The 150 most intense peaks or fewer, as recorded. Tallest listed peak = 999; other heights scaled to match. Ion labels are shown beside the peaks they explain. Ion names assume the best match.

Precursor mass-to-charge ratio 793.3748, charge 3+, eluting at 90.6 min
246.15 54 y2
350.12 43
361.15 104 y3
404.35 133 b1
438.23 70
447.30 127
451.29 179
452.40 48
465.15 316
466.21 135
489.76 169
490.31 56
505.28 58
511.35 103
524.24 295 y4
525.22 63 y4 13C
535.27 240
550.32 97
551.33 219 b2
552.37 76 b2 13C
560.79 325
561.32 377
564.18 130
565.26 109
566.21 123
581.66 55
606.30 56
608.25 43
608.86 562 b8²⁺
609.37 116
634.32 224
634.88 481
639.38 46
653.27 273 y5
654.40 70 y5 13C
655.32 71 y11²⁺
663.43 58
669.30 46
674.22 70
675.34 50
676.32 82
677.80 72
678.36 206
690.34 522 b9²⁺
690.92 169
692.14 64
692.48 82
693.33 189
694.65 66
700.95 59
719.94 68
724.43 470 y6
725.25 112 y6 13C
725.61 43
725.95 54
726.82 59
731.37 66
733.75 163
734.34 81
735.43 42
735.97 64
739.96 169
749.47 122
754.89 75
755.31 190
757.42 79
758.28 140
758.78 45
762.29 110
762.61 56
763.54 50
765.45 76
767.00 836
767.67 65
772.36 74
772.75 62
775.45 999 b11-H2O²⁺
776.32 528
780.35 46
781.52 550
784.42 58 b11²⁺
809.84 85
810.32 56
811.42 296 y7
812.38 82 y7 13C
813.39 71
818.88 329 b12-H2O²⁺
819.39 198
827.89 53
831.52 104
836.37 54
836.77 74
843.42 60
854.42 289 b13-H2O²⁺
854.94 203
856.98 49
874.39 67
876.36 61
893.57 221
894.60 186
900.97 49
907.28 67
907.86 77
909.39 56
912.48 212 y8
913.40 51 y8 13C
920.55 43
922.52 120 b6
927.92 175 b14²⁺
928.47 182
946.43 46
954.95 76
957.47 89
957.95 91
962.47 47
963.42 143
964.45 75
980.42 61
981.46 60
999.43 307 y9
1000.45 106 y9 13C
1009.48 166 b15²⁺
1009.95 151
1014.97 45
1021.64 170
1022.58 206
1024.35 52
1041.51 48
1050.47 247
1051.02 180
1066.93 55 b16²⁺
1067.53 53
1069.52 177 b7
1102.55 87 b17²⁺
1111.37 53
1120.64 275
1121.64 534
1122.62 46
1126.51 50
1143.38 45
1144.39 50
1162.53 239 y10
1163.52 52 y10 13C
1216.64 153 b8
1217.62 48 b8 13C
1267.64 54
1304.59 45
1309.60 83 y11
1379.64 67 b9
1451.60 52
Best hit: (+304.21)-VFPGGC(+57.02)FFYSTSAEYDAR 99%
Chemical formula: C103[13C]7H153N23[15N]2O32S | Precursor error: +0.7 ppm | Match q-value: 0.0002 | From protein: HTH tetR-type domain-containing protein (KY5_6750c, A0A291QJM4) | Protein positions: 107-124 | Taxon: Streptomyces formicae | Measured neutral mass: 2377.103 Da | Order not fixed by the main ion series: P3-C6

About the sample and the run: The origin of the sample is Streptomyces formicae. The sample: material: whole-cell biomass; medium: SFM agar; time: 5 days growth. The peptides come from proteins digested with trypsin. Acquisition details: instrument Orbitrap Eclipse, fragmentation CID. Fragment m/z values are accurate only to about 0.5.